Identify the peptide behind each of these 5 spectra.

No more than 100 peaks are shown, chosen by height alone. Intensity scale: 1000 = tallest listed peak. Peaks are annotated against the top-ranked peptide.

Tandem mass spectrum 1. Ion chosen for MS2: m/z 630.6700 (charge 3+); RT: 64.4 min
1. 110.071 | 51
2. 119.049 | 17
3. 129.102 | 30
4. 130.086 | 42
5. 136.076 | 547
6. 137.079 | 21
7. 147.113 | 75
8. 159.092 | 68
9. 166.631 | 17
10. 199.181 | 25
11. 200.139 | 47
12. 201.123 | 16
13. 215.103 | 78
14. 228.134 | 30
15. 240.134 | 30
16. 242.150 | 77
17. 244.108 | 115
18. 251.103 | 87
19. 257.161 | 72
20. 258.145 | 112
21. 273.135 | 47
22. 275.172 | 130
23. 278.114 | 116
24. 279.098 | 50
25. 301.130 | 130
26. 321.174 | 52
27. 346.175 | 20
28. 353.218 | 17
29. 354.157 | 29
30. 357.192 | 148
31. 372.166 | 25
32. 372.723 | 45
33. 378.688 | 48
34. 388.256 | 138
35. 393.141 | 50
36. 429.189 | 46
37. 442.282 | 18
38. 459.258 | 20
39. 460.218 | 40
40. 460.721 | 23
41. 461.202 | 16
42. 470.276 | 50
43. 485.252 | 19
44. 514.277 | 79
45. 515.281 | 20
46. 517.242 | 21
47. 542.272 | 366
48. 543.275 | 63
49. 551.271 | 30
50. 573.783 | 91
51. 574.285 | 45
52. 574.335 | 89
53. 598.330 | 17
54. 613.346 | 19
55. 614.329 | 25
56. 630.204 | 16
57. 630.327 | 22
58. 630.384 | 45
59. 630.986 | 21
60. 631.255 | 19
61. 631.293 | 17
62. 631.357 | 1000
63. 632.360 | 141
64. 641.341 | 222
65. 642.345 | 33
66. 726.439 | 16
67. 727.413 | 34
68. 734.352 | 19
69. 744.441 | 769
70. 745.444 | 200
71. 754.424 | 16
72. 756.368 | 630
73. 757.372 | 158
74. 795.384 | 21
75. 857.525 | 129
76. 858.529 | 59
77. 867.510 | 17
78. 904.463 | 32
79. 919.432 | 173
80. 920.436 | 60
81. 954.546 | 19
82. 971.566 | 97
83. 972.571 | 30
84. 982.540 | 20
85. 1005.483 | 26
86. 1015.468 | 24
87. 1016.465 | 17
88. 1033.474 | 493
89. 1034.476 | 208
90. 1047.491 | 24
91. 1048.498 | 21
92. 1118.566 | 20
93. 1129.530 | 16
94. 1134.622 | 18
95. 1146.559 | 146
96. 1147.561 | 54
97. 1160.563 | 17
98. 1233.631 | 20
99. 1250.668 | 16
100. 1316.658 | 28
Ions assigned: immonium H (110.071); y1-H2O (129.102); y1-NH3 (130.086); immonium Y (136.076); immonium Y M+1 (137.079); y1 (147.113); immonium W (159.092); int(NI-CO) (200.139); int(VD) (215.103); int(NI) (228.134); int(LQ) (242.150); int(GW) (244.108); int(DY-CO) (251.103); y2-H2O (257.161); y2-NH3 (258.145); a2 (273.135); y2 (275.172); int(YN) (278.114); int(DY) (279.098); b2 (301.130); b6++ (321.174); b3-H2O (354.157); int(IGW) (357.192); b3 (372.166); y6++ (372.723); b7++ (378.688); y3 (388.256); int(DYN) (393.141); b4 (429.189); b8++ (460.218); b8++ M+1 (460.721); int(IIGW) (470.276); int(GWLQ) (485.252); a5 (514.277); a5 M+1 (515.281); b9++ (517.242); b5 (542.272); b5 M+1 (543.275); b10++ (573.783); b10++ M+1 (574.285); y4 (574.335); a6 (613.346); y5-NH3 (614.329); b6 (641.341); b6 M+1 (642.345); y6-NH3 (727.413); y6 (744.441); y6 M+1 (745.444); b7 (756.368); b7 M+1 (757.372); y7 (857.525); y7 M+1 (858.529); b8 (919.432); b8 M+1 (920.436); y8-NH3 (954.546); y8 (971.566); y8 M+1 (972.571); a9 (1005.483); b9-H2O (1015.468); b9-H2O M+1 (1016.465); b9 (1033.474); b9 M+1 (1034.476); a10 (1118.566); b10-NH3 (1129.530); y9 (1134.622); b10 (1146.559); b10 M+1 (1147.561); b12 (1316.658)
Call: HYAGIVDYNIIGWLQK
Assignment confidence: high
Matched intensity: 80% | Backbone bonds with an ion: 13 of 15 | Organism: Homo sapiens

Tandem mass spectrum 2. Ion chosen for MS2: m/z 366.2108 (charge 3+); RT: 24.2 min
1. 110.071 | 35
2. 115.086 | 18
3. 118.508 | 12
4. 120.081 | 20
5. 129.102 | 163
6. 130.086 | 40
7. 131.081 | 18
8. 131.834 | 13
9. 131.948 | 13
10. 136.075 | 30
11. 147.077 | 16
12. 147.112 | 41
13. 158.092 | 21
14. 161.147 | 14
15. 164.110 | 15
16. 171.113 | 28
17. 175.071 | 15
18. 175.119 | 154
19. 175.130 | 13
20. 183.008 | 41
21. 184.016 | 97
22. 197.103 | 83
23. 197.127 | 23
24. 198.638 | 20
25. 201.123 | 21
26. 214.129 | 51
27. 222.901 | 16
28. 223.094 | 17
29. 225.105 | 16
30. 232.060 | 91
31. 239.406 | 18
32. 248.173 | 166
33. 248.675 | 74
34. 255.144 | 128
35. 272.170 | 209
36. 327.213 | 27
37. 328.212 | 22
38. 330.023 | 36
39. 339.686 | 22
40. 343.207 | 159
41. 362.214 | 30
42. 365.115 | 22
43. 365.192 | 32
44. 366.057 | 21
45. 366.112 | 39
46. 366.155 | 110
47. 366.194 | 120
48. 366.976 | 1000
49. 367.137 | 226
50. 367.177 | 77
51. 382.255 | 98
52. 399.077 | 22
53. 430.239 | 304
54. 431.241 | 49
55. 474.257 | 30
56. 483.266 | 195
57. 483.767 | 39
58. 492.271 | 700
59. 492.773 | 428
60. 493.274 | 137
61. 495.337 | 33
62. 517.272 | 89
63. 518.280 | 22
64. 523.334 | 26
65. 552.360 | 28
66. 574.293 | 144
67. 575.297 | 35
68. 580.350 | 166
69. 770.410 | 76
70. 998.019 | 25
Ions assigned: int(SS-CO) (147.077); y1-NH3 (158.092); b3++ (164.110); b2 (171.113); int(SS) (175.071); y1 (175.119); int(PV) (197.127); int(GR) (214.129); y2-NH3 (255.144); y2 (272.170); b3 (327.213); y3 (343.207); y4 (430.239); y4 M+1 (431.241); y10-H2O++ (483.266); y10-H2O++ M+1 (483.767); y10++ (492.271); y10++ M+1 (492.773); y10++ M+2 (493.274); a5 (495.337); y5 (517.272); y5 M+1 (518.280); b5 (523.334); a6 (552.360); y6 (574.293); y6 M+1 (575.297); b6 (580.350); y8 (770.410)
Call: LGRPVGSSAPR
Assignment confidence: high
Matched intensity: 52% | Backbone bonds with an ion: 9 of 10 | Organism: Homo sapiens

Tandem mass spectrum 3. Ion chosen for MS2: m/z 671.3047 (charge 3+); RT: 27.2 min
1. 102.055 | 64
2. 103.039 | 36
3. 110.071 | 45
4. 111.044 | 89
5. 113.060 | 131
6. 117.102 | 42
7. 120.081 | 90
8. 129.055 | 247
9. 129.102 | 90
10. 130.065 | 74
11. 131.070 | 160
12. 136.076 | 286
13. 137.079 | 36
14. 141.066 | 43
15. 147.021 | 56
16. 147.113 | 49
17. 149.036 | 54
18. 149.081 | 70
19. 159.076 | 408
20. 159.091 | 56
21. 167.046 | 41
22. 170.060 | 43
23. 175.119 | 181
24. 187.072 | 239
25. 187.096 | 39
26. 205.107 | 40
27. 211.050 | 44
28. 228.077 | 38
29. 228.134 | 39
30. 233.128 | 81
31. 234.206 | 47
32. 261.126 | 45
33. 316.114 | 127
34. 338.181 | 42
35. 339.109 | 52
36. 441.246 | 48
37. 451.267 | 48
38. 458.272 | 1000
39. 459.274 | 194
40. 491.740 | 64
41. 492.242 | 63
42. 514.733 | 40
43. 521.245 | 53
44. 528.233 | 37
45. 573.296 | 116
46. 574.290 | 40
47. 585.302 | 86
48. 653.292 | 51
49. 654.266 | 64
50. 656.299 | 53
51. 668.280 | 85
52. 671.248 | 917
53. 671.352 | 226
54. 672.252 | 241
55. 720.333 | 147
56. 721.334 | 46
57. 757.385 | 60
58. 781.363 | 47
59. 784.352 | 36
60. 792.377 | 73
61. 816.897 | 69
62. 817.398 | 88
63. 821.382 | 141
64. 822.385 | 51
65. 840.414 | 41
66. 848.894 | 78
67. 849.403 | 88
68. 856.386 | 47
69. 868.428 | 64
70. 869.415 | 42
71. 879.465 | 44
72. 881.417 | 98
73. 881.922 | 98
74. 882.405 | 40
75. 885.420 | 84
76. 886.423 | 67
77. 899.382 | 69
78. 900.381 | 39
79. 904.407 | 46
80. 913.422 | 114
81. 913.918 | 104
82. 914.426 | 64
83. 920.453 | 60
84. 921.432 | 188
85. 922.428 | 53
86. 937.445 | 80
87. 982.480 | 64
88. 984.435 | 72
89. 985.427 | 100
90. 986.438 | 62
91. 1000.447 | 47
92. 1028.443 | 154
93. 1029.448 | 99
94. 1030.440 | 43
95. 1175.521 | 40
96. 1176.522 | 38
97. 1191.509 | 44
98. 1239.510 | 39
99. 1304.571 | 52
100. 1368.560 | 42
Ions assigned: immonium E (102.055); immonium Y (136.076); immonium Y M+1 (137.079); a2 (159.076); immonium W (159.091); y1 (175.119); b2 (187.072); b3 (316.114); y4-NH3 (441.246); y4 (458.272); y4 M+1 (459.274); b8++ (514.733); y5 (573.296); b5 (585.302); y6 (720.333); y6 M+1 (721.334); y7-CH4SO (757.385); y13-CH4SO++ (816.897); y13-CH4SO++ M+1 (817.398); y7 (821.382); y7 M+1 (822.385); y13++ (848.894); y13++ M+1 (849.403); b7 (868.428); y14-CH4SO++ (881.417); y14-CH4SO++ M+1 (881.922); y14-H2O++ (904.407); y14++ (913.422); y14++ M+1 (913.918); y14++ M+2 (914.426); y8 (984.435); b8 (1028.443); b8 M+1 (1029.448); b9 (1191.509)
Call: DAEIRPWC[+57.0215]YTM[+15.9949]DPSVR
Assignment confidence: high
Matched intensity: 46% | Backbone bonds with an ion: 10 of 15 | Organism: Homo sapiens

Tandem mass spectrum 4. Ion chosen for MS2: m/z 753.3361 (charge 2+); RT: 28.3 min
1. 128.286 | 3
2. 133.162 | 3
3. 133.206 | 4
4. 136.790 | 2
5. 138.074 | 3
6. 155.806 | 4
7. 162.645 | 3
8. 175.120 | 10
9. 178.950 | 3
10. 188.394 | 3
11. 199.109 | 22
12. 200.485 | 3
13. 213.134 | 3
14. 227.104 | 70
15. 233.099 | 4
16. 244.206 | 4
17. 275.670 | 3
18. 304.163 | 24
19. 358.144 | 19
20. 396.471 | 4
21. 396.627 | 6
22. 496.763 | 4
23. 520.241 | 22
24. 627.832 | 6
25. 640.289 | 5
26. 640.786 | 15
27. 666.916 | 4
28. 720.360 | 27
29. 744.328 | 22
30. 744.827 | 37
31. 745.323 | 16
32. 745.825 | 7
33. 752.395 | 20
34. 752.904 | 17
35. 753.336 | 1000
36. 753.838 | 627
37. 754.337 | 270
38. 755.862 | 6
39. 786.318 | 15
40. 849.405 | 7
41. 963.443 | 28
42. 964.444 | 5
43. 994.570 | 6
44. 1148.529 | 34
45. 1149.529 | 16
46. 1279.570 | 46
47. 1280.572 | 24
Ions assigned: y1 (175.120); a2 (199.109); b2 (227.104); y2 (304.163); b3 (358.144); y4 (520.241); y11++ (640.289); y6 (720.360); precursor-H2O++ (744.328); precursor-NH3++ (744.827); precursor-NH3++ M+1 (745.323); precursor-NH3++ M+2 (745.825); precursor++ (753.336); precursor++ M+1 (753.838); precursor++ M+2 (754.337); b7 (786.318); y7 (849.405); y8 (963.443); y8 M+1 (964.444); y10 (1148.529); y10 M+1 (1149.529); y11 (1279.570); y11 M+1 (1280.572)
Call: PEMGQNESLSEER
Assignment confidence: high
Matched intensity: 95% | Backbone bonds with an ion: 8 of 12 | Organism: Homo sapiens

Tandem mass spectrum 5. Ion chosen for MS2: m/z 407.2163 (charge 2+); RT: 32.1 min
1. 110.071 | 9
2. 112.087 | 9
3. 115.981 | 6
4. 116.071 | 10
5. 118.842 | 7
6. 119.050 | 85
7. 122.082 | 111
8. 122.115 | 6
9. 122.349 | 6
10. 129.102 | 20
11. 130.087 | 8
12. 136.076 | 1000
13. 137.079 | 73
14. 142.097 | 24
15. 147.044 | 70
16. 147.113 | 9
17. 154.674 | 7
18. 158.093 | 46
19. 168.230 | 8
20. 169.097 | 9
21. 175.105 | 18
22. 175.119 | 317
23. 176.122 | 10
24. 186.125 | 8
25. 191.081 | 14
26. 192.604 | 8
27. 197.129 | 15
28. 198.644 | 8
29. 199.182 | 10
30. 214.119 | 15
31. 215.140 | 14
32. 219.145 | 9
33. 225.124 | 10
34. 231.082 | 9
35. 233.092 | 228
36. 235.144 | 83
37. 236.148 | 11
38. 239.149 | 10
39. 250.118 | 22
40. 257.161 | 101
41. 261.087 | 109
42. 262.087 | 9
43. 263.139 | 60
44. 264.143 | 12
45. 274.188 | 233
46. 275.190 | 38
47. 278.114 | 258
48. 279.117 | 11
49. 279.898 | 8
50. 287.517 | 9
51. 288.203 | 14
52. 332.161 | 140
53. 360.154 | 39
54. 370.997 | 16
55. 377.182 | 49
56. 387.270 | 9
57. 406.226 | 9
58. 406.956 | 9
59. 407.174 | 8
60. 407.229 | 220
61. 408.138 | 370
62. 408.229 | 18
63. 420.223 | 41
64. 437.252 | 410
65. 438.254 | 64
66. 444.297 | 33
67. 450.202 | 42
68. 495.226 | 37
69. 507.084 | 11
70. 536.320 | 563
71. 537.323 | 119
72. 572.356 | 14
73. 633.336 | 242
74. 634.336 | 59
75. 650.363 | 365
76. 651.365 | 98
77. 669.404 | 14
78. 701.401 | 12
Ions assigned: immonium R-NH3 (112.087); immonium Y (136.076); immonium Y M+1 (137.079); y1-NH3 (158.093); y1 (175.119); y1 M+1 (176.122); int(NV-CO) (186.125); int(NV) (214.119); int(VY-CO) (235.144); int(VY-CO) M+1 (236.148); a2 (250.118); y2-NH3 (257.161); b2-NH3 (261.087); b2-NH3 M+1 (262.087); int(VY) (263.139); int(VY) M+1 (264.143); y2 (274.188); y2 M+1 (275.190); b2 (278.114); b2 M+1 (279.117); b3-NH3 (360.154); b3 (377.182); y3-NH3 (420.223); y3 (437.252); y3 M+1 (438.254); y4 (536.320); y4 M+1 (537.323); y5-NH3 (633.336); y5-NH3 M+1 (634.336); y5 (650.363); y5 M+1 (651.365)
Call: YNVYVR
Assignment confidence: high
Matched intensity: 72% | Backbone bonds with an ion: 5 of 5 | Organism: Homo sapiens

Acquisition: This sample is of Homo sapiens origin. The technique used to fragment the peptides was HCD.